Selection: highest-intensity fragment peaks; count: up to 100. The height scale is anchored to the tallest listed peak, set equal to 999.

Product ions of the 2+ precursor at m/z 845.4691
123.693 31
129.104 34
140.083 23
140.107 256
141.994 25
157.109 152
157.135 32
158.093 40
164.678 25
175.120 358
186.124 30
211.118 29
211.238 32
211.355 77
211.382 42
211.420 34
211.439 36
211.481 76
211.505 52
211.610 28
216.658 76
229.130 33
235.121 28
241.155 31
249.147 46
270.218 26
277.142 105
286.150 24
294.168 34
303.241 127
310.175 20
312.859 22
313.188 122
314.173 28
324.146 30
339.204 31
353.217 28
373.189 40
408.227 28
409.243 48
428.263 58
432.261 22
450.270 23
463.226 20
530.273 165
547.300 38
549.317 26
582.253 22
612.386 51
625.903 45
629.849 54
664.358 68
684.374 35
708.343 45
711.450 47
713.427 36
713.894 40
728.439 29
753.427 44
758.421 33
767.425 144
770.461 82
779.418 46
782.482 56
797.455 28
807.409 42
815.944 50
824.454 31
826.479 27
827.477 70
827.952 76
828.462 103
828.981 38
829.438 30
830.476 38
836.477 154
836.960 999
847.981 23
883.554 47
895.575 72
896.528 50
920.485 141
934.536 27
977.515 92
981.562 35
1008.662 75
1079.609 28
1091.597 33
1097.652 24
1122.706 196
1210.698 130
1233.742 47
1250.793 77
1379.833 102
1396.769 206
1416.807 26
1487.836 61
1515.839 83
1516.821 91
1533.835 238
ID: RHWGGNVLGPK(+56.03)SVAR
Assignment confidence: fairly high, 90%
Mods: propionylation on K11
Formula: C75H120N26O19
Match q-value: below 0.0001
Source protein: Large ribosomal subunit protein eL8 (RPL7A, P62424)
Position in protein: 235-249
Precursor neutral mass: 1688.924 Da
Stretches of unproven order: G4-N6, P10-K11, S12-A14
Ion assignments:
157.109  y1-H2O
158.093  y1-NH3
175.120  y1
229.130  y2-NH3
277.142  b2-NH3
294.168  b2
324.146  internal-HW
339.204  internal-GPK(+56.03)
432.261  y4
463.226  b3-NH3
629.849  b11++
664.358  b12-H2O++
708.343  b6
713.427  y6
713.894  b13-H2O++
753.427  y7-NH3
758.421  b14++
767.425  y14++
770.461  y7
779.418  a7
807.409  b7
836.477  p-H2O++
836.960  p-NH3++
883.554  y8
920.485  b8
977.515  b9
1079.609  y10-NH3
1210.698  y12
1396.769  y13
1487.836  a14
1515.839  b14
1516.821  y14-NH3
1533.835  y14

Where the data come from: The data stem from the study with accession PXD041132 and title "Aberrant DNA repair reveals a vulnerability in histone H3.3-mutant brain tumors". Species sampled: Homo sapiens. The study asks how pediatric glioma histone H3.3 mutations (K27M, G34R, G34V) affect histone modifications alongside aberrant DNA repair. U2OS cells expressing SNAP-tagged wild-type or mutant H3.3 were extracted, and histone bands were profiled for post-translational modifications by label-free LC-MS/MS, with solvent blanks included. Sample details: strain: U2OS; material: cells (histone gel bands from total extract). The protease here was trypsin. Spectra were recorded on Q Exactive HF using HCD fragmentation.